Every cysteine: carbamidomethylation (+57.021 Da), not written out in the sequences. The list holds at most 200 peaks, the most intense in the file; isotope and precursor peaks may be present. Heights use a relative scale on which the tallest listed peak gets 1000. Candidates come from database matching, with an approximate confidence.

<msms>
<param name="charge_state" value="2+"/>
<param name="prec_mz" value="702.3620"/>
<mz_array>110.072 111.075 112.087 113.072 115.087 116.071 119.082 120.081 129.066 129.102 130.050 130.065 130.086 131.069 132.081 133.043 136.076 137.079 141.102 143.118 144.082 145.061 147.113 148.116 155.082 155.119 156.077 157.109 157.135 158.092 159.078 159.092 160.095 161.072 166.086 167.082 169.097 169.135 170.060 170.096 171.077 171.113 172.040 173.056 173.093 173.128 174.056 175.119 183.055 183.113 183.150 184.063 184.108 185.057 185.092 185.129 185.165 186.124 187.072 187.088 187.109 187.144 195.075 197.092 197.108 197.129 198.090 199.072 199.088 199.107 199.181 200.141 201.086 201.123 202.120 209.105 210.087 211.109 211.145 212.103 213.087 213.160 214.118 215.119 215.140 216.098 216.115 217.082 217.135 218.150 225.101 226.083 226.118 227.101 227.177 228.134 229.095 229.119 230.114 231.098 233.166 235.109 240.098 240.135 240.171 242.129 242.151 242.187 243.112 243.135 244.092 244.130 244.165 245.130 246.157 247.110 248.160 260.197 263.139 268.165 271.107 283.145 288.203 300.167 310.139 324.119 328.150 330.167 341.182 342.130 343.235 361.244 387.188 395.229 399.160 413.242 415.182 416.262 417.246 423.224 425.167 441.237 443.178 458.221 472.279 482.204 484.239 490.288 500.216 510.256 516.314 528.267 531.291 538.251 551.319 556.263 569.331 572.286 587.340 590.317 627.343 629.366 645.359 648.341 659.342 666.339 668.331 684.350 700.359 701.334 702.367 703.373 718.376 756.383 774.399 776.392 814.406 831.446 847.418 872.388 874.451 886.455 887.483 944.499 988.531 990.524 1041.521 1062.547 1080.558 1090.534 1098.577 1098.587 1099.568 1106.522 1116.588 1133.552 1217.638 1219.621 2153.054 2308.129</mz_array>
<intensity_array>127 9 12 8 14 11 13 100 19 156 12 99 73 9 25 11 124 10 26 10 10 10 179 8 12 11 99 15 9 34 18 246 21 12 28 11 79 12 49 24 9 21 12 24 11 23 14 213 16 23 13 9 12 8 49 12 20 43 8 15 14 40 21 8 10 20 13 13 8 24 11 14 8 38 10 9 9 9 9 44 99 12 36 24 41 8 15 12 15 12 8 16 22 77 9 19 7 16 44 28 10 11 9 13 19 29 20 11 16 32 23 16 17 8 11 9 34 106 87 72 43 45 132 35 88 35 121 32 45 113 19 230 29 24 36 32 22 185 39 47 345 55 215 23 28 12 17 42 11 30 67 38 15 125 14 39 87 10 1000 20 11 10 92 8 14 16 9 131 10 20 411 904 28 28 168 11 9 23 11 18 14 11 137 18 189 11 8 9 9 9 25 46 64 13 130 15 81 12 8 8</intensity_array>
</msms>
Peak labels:
112.087 Imm-R-NH3
157.109 y1-H2O
158.092 y1-NH3
159.092 Imm-W
160.095 Imm-W iso1
175.119 y1
288.203 y2
417.246 y3
500.216 b4-NH3
516.314 y4
627.343 y5-H2O
645.359 y5
702.367 p^2
756.383 y6-H2O
774.399 y6
887.483 y7
988.531 y8
1098.577 y9-H2O
1099.568 y9-NH3
1116.588 y9
1217.638 y10
Top hit: WTQTLEEVELR
Estimated confidence: almost certain, 99%
Modified residues: none | Molecular formula: C62H98N16O21 | Monoisotopic mass: 1402.7092 Da | Error: +0.1 ppm | Bond coverage: 10 of 10 | Observed mass: 1402.709 Da

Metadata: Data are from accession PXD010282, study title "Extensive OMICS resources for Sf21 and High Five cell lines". Species listed for the study: Spodoptera frugiperda and Trichoplusia ni. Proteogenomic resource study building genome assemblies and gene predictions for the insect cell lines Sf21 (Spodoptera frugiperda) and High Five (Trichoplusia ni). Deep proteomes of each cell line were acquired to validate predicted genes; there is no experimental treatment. Experimental condition: strain: Sf21; material: cells; extract: tryptic peptides, high pH reversed-phase prefractionated; method: MaxQuant Andromeda peak list, HCD FTMS. Peptides were generated by digestion with trypsin. Charge deconvolution was applied to those fragments whose charge was readable.